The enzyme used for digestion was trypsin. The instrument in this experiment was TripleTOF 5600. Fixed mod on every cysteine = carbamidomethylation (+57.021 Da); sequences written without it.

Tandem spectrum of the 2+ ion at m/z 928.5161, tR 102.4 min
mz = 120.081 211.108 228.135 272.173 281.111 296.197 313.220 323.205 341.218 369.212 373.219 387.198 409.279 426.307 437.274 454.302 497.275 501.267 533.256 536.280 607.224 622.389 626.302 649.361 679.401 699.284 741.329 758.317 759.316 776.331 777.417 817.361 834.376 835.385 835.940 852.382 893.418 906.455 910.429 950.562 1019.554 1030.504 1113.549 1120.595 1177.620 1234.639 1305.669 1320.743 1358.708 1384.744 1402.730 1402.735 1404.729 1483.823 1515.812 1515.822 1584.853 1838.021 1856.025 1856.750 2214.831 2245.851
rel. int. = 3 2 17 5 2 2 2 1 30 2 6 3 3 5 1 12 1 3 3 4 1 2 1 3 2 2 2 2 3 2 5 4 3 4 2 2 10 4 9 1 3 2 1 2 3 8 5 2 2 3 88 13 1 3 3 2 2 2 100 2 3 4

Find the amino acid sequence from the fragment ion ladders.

The precursor at m/z 928.5161, charge 2+, has a neutral mass of 1855.018 Da.

Start at 19.018 (water plus a proton) and follow the y series from the C-terminus:
y2 272.173: +253.155 = a gap that fits P + R (order open)
y3 373.219: +101.046 = T
y4 536.280: +163.061 = Y
y5 649.361: +113.081 = L/I
y6 777.417: +128.056 = Q
y7 906.455: +129.038 = E
y8 1019.554: +113.099 = L/I
y9 1120.595: +101.041 = T
y10 1177.620: +57.025 = G
y11 1234.639: +57.019 = G
y12 1305.669: +71.030 = A
y13 1402.730: +97.061 = P
y14 1515.812: +113.082 = L/I
What remains between the final y ion and the whole peptide (MH+)? 340.21 = a gap that this step does not resolve

The b ladder begins at 1.007 (a proton) and is read from the N-terminus:
b2 228.135: +227.128 = a gap that fits A + R, or L/I + N, or Q + V (order open)
b3 341.218: +113.083 = L/I
b4 454.302: +113.084 = L/I
b6 622.389: +168.087 = a gap that fits A + P (order open)
b7 679.401: +57.012 = G
b(n) 950.562: +271.161 = a gap that this step does not resolve
b(n) 1320.743: +370.181 = a gap that this step does not resolve
b(n) 1483.823: +163.080 = Y
b(n) 1584.853: +101.030 = T
From the final b ion to the full peptide (MH+, water subtracted): 253.16 = a gap that fits P + R (order open)

So far the sequence reads [227.128 Da]LLPAGGTLEQLYT[253.155 Da], with masses in place of the unread parts. Mass does not tell L from I, so L stands for either.

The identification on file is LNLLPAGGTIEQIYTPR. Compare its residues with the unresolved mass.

The gap of 227.128 is LN, calculated 227.127.
The gap of 253.155 is PR, calculated 253.154.
Its calculated mass is 1855.020 Da, and the precursor gives 1855.018.

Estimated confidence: 99%
Marked peaks: p = 1856.025, y13 = 1402.730, b3 = 341.218, b2 = 228.135, b4 = 454.302, y11 = 1234.639, y3 = 373.219, y2 = 272.173, y12 = 1305.669, a4 = 426.307, y6 = 777.417, y4 = 536.280, y7 = 906.455, y10 = 1177.620, b14 = 1483.823, y8 = 1019.554, y5 = 649.361, y8-H2O^2 = 501.267, y14 = 1515.812, y13-H2O = 1384.744, a3 = 313.220, y9 = 1120.595, b15 = 1584.853, b13 = 1320.743, b2-NH3 = 211.108, b6 = 622.389, b7 = 679.401, b3-H2O = 323.205, b4-NH3 = 437.274, b10 = 950.562